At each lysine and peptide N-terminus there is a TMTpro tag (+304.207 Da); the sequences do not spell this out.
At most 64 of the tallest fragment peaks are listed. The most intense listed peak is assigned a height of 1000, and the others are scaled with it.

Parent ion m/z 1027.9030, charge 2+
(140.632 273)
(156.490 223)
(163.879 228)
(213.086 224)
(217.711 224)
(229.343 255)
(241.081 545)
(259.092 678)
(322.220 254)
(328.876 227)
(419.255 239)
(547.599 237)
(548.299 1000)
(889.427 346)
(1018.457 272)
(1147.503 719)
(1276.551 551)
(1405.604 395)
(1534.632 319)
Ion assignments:
548.299	b2
1147.503	b7
259.092	internal-EE
1276.551	b8
241.081	internal-EE-H2O
1405.604	b9
889.427	b5
1534.632	b10
1018.457	b6
419.255	b1
Call: NEPEDEEEEEEEED (secure)
Mods: only the fixed ones; Calculated mass: 2053.7932 Da; Precursor mass error: -0.9 ppm; Intensity explained: 70%; Bonds covered: 8 of 13; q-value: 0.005; From protein: High mobility group protein B2 (HMGB2, P26583); Location: 185-198; Protein's organism: Homo sapiens; Precursor neutral mass: 2053.791 Da; Specificity: one end was not made by the enzyme; Residues whose order the peaks leave open: P3-D5, E11-D14

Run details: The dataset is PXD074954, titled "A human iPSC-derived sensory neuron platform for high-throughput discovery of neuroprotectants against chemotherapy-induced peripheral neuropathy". Organism of origin: Homo sapiens. The protease used was trypsin. Fragmentation: HCD; instrument: Orbitrap Ascend.